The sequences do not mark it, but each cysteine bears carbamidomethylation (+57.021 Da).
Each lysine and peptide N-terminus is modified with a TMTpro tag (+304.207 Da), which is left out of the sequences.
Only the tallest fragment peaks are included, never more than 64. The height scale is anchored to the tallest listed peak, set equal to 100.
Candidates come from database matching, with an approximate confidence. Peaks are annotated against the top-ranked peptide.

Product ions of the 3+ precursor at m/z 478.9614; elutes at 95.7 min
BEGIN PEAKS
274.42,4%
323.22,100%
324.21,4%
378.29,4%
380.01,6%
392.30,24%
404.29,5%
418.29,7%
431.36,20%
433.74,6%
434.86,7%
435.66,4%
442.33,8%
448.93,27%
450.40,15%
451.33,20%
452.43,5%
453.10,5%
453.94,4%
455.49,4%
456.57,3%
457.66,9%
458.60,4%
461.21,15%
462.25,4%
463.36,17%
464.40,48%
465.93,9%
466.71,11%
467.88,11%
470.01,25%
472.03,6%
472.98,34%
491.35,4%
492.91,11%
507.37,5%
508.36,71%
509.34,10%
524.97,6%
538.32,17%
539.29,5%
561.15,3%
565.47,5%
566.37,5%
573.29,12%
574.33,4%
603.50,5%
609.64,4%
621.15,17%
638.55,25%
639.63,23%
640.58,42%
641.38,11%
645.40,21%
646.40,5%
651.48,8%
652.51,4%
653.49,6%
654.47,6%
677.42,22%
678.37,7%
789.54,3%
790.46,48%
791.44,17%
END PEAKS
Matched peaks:
451.33 y1 +K
508.36 y2 +G
645.40 y3 +H
323.22 y3++
404.29 b1 +V
677.42 b3 +SW
790.46 b4 +I
464.40 b5++ +H
492.91 b6++ +G
463.36 a2
452.43 y1 isotope
509.34 y2 isotope
646.40 y3 isotope
678.37 b3 isotope
791.44 b4 isotope
Candidates:
- VSWIHGK - very high, 98%
Modifications: only the fixed ones; Mass error: -1.1 ppm; Matched intensity: 45%; Cleavages seen: 5 of 6; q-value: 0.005; Protein: Scavenger receptor class F member 2 (SCARF2, Q96GP6); Taxon: Homo sapiens; Measured neutral mass: 1433.862 Da; Residues the ladder does not order: S2-W3

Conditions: The sample analysed here came from Homo sapiens. Sample details: strain: HEK293A; material: cells; extract: streptavidin pulldown of biotinylated proteins; multiplexed conditions: Galphaq(Q209L)-TurboID, Galphaq(wild type)-TurboID, TurboID-CaaX control. enzyme=trypsin. Fragmentation by CID; spectra measured on Orbitrap Fusion. The fragment scans are low resolution (about ±0.5 m/z).